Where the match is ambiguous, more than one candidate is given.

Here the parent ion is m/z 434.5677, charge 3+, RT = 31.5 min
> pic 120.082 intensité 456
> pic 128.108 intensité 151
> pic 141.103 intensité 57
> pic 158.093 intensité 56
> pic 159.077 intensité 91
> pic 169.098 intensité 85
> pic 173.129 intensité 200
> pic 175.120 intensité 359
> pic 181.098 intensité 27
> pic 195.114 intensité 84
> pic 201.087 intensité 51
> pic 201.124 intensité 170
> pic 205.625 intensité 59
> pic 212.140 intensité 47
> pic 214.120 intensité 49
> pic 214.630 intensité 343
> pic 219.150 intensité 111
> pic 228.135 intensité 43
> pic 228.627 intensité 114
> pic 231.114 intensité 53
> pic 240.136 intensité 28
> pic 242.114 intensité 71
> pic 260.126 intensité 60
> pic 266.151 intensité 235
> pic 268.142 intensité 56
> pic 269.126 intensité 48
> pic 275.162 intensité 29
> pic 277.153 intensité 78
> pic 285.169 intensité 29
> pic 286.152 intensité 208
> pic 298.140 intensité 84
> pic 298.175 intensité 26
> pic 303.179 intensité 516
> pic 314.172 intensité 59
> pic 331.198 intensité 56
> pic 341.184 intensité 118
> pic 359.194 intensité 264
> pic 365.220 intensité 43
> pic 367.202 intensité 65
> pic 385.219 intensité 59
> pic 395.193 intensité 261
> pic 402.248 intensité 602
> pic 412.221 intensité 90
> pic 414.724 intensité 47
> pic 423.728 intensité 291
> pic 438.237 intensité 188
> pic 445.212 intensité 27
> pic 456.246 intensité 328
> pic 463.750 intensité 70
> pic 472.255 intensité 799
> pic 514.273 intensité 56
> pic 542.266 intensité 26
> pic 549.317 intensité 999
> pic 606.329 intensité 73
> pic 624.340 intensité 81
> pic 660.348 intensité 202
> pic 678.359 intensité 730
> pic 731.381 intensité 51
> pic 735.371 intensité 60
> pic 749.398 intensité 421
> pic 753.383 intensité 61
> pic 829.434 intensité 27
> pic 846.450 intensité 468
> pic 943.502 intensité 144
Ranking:
#1 VTGTPPAEFVQR - very strong, 99%
Modifications: none
Chemical formula: C58H92N16O18
Precursor error: +2.9 ppm
Explained intensity: 86%
Protein match: Mitogen-activated protein kinase 12 (MAPK12, P53778)
Position in protein: 241-252
Protein's organism: Homo sapiens
Order not shown by the fragments: V1-T2, G3-T4
Ions assigned:
* 549.32 = y4
* 472.26 = y8^2
* 678.36 = y5
* 402.25 = y3
* 303.18 = y2
* 846.45 = y7
* 120.08 = Imm-F
* 749.40 = y6
* 175.12 = y1
* 456.25 = b5
* 423.73 = y7^2
* 359.19 = b4
* 395.19 = int. PPAE
* 266.15 = int. PPA
* 286.15 = y2-NH3
* 660.35 = y5-H2O
* 173.13 = a2
* 438.24 = b5-H2O
* 201.12 = b2
* 943.50 = y8
* 341.18 = b4-H2O
* 159.08 = int. TG
* 169.10 = int. PA
* 195.11 = int. PP
* 298.14 = int. PAE
* 624.34 = b7
* 606.33 = b7-H2O
* 242.11 = int. TGT-H2O
* 367.20 = int. TPPA
* 753.38 = b8
* 735.37 = b8-H2O
* 260.13 = int. TGT
* 385.22 = y3-NH3
* 141.10 = int. PA-CO
* 158.09 = y1-NH3
* 331.20 = a4
* 731.38 = y6-H2O
* 201.09 = int. AE
* 414.72 = y7-H2O^2
* 228.14 = int. VQ
* 275.16 = y4^2
* 285.17 = y2-H2O
* 240.14 = b3-H2O
* 445.21 = int. PAEF
* 542.27 = int. PPAEF

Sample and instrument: Sample: Homo sapiens. Protease for the digest: trypsin. The experiment used HCD for fragmentation.